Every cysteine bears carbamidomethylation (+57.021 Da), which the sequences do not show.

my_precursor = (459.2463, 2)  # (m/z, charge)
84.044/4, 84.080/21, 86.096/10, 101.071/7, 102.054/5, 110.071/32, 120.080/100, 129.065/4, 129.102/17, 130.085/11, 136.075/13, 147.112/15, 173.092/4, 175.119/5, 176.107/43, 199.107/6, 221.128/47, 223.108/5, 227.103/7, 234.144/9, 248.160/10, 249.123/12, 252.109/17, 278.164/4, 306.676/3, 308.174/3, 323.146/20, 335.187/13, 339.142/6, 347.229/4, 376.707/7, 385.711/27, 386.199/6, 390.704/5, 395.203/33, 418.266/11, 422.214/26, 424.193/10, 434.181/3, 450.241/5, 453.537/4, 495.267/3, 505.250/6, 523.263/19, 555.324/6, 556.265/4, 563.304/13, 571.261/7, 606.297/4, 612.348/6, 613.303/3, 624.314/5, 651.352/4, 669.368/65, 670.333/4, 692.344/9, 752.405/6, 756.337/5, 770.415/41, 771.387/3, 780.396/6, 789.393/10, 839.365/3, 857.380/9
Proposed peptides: {"FTGGHAVTK": "99%"}
PTMs: none
Molecular formula: C41H64N12O12
Theoretical neutral mass: 916.4767 Da
Share of listed intensity explained: 63%
Bonds covered: 8 of 8
Protein: Tsp1 domain TSP12 (Precursor),related protein (TGME49_279420, S8G720)
Location: 589-597
Protein's organism: Toxoplasma gondii
Order taken from the database: none
Ions assigned:
mz,ion
84.080,K-NH3 immonium
110.071,H immonium
120.080,F immonium
129.102,y1-H2O
130.085,y1-NH3
147.112,y1
221.128,a2
248.160,y2
249.123,b2
252.109,GGH internal
278.164,y5++
306.676,y6++
308.174,HAV internal
323.146,GGHA internal
335.187,y7++
347.229,y3
376.707,y8-H2O++
385.711,y8++
386.199,b8++
418.266,y4
450.241,p-H2O++
555.324,y5
571.261,b6
612.348,y6
651.352,y7-H2O
669.368,y7
670.333,b7
752.405,y8-H2O
770.415,y8
771.387,b8

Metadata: The biological material was derived from Toxoplasma gondii ME49. Conditions of this sample: strain: ME49; extract: in-gel tryptic digest. The proteins had been digested by trypsin. Spectra were acquired on Orbitrap Eclipse.